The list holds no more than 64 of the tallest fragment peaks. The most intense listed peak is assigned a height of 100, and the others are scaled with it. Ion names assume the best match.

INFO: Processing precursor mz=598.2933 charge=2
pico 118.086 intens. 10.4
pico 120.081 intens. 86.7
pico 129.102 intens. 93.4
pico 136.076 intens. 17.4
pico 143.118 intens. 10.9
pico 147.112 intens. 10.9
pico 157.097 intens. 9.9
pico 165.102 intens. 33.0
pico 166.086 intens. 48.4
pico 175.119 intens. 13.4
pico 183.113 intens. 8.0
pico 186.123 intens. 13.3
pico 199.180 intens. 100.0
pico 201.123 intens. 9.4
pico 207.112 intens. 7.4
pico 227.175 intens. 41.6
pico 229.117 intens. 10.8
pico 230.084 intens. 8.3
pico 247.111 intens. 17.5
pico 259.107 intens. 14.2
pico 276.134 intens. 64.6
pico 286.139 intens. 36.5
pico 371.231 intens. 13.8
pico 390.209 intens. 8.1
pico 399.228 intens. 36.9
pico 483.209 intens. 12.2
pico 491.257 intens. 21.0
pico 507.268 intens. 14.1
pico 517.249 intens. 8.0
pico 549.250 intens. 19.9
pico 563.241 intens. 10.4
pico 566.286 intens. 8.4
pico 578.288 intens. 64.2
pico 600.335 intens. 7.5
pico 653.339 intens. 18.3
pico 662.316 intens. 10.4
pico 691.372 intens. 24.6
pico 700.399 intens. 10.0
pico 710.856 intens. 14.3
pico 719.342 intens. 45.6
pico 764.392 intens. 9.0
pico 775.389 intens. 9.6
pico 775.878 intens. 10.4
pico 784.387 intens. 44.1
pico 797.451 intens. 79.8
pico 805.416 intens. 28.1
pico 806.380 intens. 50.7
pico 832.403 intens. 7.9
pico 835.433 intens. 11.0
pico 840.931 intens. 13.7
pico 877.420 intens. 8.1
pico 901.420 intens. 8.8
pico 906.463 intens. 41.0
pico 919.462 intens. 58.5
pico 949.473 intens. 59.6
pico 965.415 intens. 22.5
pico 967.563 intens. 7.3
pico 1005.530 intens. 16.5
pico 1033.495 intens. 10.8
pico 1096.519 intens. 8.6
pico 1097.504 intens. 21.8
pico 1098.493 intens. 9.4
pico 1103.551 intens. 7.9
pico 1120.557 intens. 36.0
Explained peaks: 118.086 -> y1+; 764.392 -> y6+; 835.433 -> y7+; 949.473 -> y8+; 1096.519 -> y9+; 247.111 -> b2+; 965.415 -> b8+; 483.209 -> b8++; 183.113 -> b2-CH4SO+; 901.420 -> b8-CH4SO+; 120.081 -> imm(F)
Peptide call: VM(+15.99)NADRFDLV
Posterior probability: 45%
Lower-ranked matches: VM(+15.99)NADRFDIV (45%)
The I/L forms fit the peaks equally well.
Observed mass: 1194.572 Da
Probably co-isolated: ILFDGKDVTNLSTQSR (3+, m/z 598.65): 175.119 -> y1+; 227.175 -> b2+; 390.209 -> y3+; 491.257 -> y4+; 578.288 -> y5+; 691.372 -> y6+; 805.416 -> y7+; 906.463 -> y8+; 1005.530 -> y9+; 1120.557 -> y10+

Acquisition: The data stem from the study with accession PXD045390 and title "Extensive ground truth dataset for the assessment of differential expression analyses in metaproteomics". Protein cleavage by trypsin. Acquisition: HCD on Orbitrap Exploris 480.